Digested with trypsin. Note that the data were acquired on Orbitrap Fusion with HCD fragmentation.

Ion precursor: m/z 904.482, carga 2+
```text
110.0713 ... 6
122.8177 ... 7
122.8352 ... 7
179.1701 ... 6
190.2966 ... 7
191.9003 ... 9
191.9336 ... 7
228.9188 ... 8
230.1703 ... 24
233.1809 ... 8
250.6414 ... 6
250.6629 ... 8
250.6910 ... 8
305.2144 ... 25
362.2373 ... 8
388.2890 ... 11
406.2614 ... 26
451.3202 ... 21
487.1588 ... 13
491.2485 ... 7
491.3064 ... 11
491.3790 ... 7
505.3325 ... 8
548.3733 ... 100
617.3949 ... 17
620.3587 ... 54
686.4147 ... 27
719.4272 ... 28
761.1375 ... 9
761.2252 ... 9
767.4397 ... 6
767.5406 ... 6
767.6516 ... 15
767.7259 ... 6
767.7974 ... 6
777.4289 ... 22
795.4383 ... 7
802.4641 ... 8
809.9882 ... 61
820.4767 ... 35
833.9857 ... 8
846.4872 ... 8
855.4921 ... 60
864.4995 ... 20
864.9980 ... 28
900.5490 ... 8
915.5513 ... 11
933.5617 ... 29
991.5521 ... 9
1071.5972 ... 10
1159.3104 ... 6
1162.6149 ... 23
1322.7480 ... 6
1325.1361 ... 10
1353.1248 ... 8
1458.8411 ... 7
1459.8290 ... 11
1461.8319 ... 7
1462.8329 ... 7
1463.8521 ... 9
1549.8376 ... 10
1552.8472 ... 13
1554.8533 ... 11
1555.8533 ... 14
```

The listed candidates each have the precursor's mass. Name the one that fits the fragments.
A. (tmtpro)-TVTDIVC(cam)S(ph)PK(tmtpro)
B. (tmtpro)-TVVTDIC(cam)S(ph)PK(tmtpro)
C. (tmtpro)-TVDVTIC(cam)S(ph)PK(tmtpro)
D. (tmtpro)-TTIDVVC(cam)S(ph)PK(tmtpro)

C
The b and y ion matches total 5 for A, 6 for B, 8 for C and 4 for D.

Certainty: almost certain, 99%
Peak labels: 305.2144 cleaved tag, 406.2614 b1, 451.3202 y1, 505.3325 b2, 548.3733 y2, 617.3949 y3-H3PO4, 620.3587 b3, 719.4272 b4, 777.4289 y4-H3PO4, 802.4641 b5-H2O, 820.4767 b5, 855.4921 prec-H3PO4^2, 915.5513 b6-H2O, 933.5617 b6, 991.5521 y6-H3PO4, 1162.6149 b8-H3PO4